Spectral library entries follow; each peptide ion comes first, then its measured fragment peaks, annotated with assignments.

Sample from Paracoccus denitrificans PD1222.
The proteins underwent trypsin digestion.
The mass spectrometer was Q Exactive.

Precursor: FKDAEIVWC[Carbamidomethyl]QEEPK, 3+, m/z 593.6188
(127.09, 7.0);
(129.10, 34.1) <y1-H2O>;
(130.07, 18.0);
(130.09, 8.2) <y1-NH3>;
(132.08, 13.8);
(133.04, 11.8) <immonium C(cam)>;
(136.08, 10.5);
(143.12, 5.1);
(147.11, 15.6) <y1>;
(155.08, 5.0);
(159.08, 5.0) <int(DA-CO)>;
(159.09, 100.0) <immonium W>;
(170.06, 12.4);
(171.11, 4.6);
(175.12, 8.0);
(178.06, 3.7);
(185.17, 6.0) <int(IV-CO)>;
(187.07, 7.6) <int(DA)>;
(187.09, 12.6);
(187.14, 6.3);
(198.09, 3.3);
(201.09, 3.7) <int(AE)>;
(201.12, 3.7);
(204.11, 5.5);
(213.16, 3.4) <int(IV)>;
(215.14, 5.3) <int(EI-CO)>;
(226.16, 9.9) <y2-H2O>;
(239.09, 4.0);
(241.08, 3.4);
(243.13, 3.2) <int(EI)>;
(244.17, 58.0) <y2>;
(249.16, 3.7);
(258.11, 6.0) <int(QE)>;
(258.16, 3.4) <b2-H2O>;
(272.17, 8.2);
(274.19, 3.3);
(276.17, 9.2) <b2>;
(285.01, 6.9);
(286.16, 5.3) <int(VW)>;
(289.10, 11.9) <int(C[Carbamidomethyl]Q)>;
(299.06, 4.9);
(302.10, 3.6);
(314.14, 4.2);
(316.11, 19.3) <int(DAE)>;
(337.67, 4.0);
(338.69, 3.7);
(347.12, 9.0) <int(WC[Carbamidomethyl])>;
(355.07, 17.1);
(355.20, 18.8) <y3-H2O>;
(356.07, 7.5);
(369.14, 4.0) <int(QEE-H2O)>;
(371.20, 10.2);
(373.21, 6.1) <y3>;
(387.15, 8.5) <int(QEE)>;
(391.20, 8.7) <b3>;
(402.19, 6.7);
(411.20, 10.7);
(418.14, 9.4) <int(C[Carbamidomethyl]QE)>;
(429.20, 16.2) <int(DAEI)>;
(462.24, 4.9) <b4>;
(467.74, 8.2);
(472.20, 5.4);
(475.18, 3.4) <int(WC[Carbamidomethyl]Q)>;
(480.20, 8.2) <y7-NH3++>;
(484.24, 4.1) <y4-H2O>;
(488.71, 5.6) <y7++>;
(502.25, 11.9) <y4>;
(508.26, 18.7);
(528.27, 4.2);
(533.30, 5.6);
(547.18, 13.7) <int(C[Carbamidomethyl]QEE)>;
(557.29, 6.6);
(558.79, 4.7);
(573.27, 3.3) <b5-H2O>;
(575.31, 3.2);
(585.28, 5.9);
(591.28, 25.2) <b5>;
(600.35, 4.0);
(604.22, 3.3) <int(WC[Carbamidomethyl]QE)>;
(612.30, 6.1) <y5-H2O>;
(613.29, 13.4) <y5-NH3>;
(630.31, 19.5) <y5>;
(676.37, 6.6) <a6>;
(677.88, 3.1);
(678.36, 3.6);
(686.35, 5.9) <b6-H2O>;
(690.34, 7.7);
(699.42, 4.5);
(704.36, 47.4) <b6>;
(733.26, 6.5);
(733.41, 9.3);
(773.32, 4.8) <y6-NH3>;
(775.43, 5.1);
(790.34, 56.1) <y6>;
(803.43, 21.2) <b7>;
(846.50, 6.7);
(857.48, 3.2);
(909.42, 6.4);
(976.42, 56.4) <y7>;
(1075.49, 6.3) <y8>
Confidence: 99%